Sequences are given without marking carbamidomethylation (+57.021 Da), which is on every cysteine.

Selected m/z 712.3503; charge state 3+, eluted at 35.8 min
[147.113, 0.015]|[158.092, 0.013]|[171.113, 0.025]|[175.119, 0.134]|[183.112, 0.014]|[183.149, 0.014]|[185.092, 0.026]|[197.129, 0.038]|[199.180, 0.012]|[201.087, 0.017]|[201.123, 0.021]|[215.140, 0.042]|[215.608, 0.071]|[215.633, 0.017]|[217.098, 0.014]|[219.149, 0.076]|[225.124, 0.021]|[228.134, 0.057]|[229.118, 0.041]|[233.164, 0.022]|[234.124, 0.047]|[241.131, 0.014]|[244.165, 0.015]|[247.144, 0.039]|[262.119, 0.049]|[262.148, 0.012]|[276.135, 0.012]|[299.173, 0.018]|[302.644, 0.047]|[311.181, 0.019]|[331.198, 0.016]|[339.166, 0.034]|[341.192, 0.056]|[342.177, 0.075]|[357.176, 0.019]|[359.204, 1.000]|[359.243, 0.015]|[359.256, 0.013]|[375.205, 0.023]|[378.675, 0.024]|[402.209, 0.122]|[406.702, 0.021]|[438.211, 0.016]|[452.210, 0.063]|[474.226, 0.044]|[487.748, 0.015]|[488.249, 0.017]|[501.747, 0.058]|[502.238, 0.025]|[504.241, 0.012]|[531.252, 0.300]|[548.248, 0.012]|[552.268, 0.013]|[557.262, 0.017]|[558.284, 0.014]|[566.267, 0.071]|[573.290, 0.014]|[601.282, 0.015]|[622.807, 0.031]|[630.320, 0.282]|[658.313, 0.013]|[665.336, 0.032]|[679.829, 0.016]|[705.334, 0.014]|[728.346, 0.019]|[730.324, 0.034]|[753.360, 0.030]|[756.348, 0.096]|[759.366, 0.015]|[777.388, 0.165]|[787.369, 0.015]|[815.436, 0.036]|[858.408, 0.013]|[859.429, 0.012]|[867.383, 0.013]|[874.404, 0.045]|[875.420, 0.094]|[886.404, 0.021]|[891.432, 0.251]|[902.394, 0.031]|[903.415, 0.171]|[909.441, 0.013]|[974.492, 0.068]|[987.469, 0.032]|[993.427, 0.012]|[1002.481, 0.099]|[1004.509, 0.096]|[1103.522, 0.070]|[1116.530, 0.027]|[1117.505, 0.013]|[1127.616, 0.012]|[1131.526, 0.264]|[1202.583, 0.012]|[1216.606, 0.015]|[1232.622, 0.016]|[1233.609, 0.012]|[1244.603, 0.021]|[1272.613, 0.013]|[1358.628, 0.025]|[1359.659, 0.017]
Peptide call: GSTRPPCFVEINFVGDPSR
Probability correct: 99%
Modifications: only the fixed ones
Chemical formula: C93H143N27O29S
Calculated mass: 2134.0266 Da
Intensity explained: 82%
Bonds covered: 13 of 18
Protein: Leucine aminopeptidase protein (EmuJ_001133600, A0A068YN75)
Taxon: Echinococcus multilocularis
Peaks accounted for: y1-NH3 = 158.092; y1 = 175.119; internal PS = 185.092; internal VE-CO = 201.123; internal FV-CO = 219.149; internal IN = 228.134; internal VE = 229.118; internal NF-CO = 234.124; b5-H2O++ = 241.131; internal FV = 247.144; internal NF = 262.119; y2 = 262.148; internal EIN-H2O = 339.166; y3-H2O = 341.192; y3-NH3 = 342.177; internal EIN = 357.176; y3 = 359.204; internal INF = 375.205; b7++ = 378.675; b4 = 402.209; b8++ = 452.210; y4 = 474.226; b9++ = 501.747; internal EINF = 504.241; y5 = 531.252; b10-H2O++ = 557.262; y10-H2O++ = 558.284; b10++ = 566.267; internal PPCFV = 601.282; b11++ = 622.807; y6 = 630.320; b12++ = 679.829; a7 = 728.346; internal PPCFVE = 730.324; b13++ = 753.360; b7 = 756.348; y7 = 777.388; y15-H2O++ = 858.408; y8-NH3 = 874.404; a8 = 875.420; y8 = 891.432; b8 = 903.415; a9 = 974.492; y17-NH3++ = 987.469; b9 = 1002.481; y9 = 1004.509; a10 = 1103.522; y10-NH3 = 1116.530; b10 = 1131.526; a11 = 1216.606; y11 = 1232.622; b11 = 1244.603

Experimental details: The sample comes from Echinococcus multilocularis. Sample details: material: metacestode vesicle tissue; method: nanoLC C18, Q Exactive, data-dependent label-free. Digestion enzyme: trypsin. The spectra were recorded with HCD fragmentation.